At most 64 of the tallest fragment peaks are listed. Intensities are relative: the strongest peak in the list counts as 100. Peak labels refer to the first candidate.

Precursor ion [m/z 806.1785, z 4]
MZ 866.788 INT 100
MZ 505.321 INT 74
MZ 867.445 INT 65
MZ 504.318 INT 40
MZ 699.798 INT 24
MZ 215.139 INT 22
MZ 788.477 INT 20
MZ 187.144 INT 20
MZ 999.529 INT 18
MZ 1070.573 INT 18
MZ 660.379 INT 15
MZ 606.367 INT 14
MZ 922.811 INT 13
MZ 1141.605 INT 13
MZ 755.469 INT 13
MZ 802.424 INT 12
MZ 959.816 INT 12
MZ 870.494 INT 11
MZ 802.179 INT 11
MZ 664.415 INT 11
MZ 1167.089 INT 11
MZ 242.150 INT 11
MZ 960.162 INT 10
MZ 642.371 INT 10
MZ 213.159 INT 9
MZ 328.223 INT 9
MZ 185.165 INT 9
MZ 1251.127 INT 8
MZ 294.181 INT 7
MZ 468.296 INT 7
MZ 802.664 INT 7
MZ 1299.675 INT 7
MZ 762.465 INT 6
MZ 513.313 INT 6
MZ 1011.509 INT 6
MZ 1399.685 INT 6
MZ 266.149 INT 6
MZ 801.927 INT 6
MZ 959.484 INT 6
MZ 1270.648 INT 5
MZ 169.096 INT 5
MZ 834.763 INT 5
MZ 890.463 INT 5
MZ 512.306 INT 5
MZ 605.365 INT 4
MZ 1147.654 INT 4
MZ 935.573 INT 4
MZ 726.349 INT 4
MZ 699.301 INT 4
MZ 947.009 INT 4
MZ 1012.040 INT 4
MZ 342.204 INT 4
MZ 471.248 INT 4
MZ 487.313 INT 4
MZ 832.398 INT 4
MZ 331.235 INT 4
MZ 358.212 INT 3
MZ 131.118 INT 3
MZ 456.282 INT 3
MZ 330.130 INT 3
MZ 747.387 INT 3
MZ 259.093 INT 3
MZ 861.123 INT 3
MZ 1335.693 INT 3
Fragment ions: 866.788 is y24+++, 215.139 is b2+, 187.144 is a2+, 606.367 is b6-H2O+, 922.811 is y26+++, 802.424 is p-NH3++++ 2nd isotope, 802.179 is p-NH3++++ isotope, 664.415 is y6+, 1167.089 is y21++, 328.223 is b3+, 1251.127 is y23++, 294.181 is internal PVP, 468.296 is y4+, 1299.675 is y24++, 1011.509 is y18++, 266.149 is internal PAP, 801.927 is p-NH3++++, 1270.648 is b24-H2O++, 890.463 is y25+++, 1147.654 is y11+, 935.573 is y9+, 947.009 is y17++, 456.282 is b4+, 747.387 is y14-NH3++
Leading candidate: TIIQPAPPAPVDEPERHPEPDLSAPVPVPR
Estimated confidence: probable, 90%
Formula: C145H229N39O44
Calculated mass: 3220.6881 Da
Share of listed intensity explained: 39%
Bonds covered: 13 of 29
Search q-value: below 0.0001
Source protein: Tubulin/FtsZ GTPase (Amuc_0152, B2ULV2)
Position in protein: 355-384
Neutral mass: 3220.685 Da

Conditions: Sample from Akkermansia muciniphila ATCC BAA-835. Sample conditions: strain: MucT (ATCC BAA-835); material: cells; medium: basal medium; treatment: vehicle control; time: 21 h. The peptides come from proteins digested with trypsin. Tandem mass spectra were obtained on Orbitrap Exploris 480 by means of HCD fragmentation.